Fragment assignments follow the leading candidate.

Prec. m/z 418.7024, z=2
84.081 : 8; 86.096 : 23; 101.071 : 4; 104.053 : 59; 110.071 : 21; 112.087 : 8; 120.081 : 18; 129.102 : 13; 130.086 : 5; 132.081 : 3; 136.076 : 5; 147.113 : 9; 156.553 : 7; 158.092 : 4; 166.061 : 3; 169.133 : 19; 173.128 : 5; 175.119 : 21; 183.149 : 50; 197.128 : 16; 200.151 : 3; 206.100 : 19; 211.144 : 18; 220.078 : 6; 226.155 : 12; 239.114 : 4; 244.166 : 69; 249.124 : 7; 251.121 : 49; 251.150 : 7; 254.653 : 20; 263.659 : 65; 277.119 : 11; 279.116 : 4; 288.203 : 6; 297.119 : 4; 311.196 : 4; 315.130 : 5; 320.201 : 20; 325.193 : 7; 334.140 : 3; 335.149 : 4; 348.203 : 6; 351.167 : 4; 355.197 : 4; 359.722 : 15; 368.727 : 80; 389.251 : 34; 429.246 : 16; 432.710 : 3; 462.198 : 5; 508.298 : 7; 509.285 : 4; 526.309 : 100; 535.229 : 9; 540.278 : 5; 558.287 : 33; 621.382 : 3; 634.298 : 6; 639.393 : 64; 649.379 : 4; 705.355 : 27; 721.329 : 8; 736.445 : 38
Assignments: 84.081 immonium K-NH3, 101.071 immonium Q, 104.053 immonium M, 120.081 immonium F, 129.102 y1-H2O, 130.086 y1-NH3, 147.113 y1, 226.155 y2-H2O, 244.166 y2, 251.121 a2, 279.116 b2, 297.119 internal-EGQ-H2O, 315.130 internal-EGQ, 334.140 internal-FEG, 355.197 y3-NH3, 429.246 y4, 462.198 internal-FEGQ, 540.278 y5-H2O, 558.287 y5, 705.355 y6
Candidate: MFEGQPK
ID confidence: 0.99
Modifications: none
Molecular formula: C37H57N9O11S
Calculated mass: 835.3898 Da
Precursor mass error: +0.5 ppm
Share of listed intensity explained: 31%
Bonds covered: 5 of 6
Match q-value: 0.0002
Neutral mass: 835.390 Da

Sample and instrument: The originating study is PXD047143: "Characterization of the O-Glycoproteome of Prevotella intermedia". The sample comes from Prevotella intermedia ATCC 25611 = DSM 20706. Experimental condition: strain: ATCC 25611. Digestion enzyme: trypsin. Acquisition was done on Orbitrap Fusion Lumos.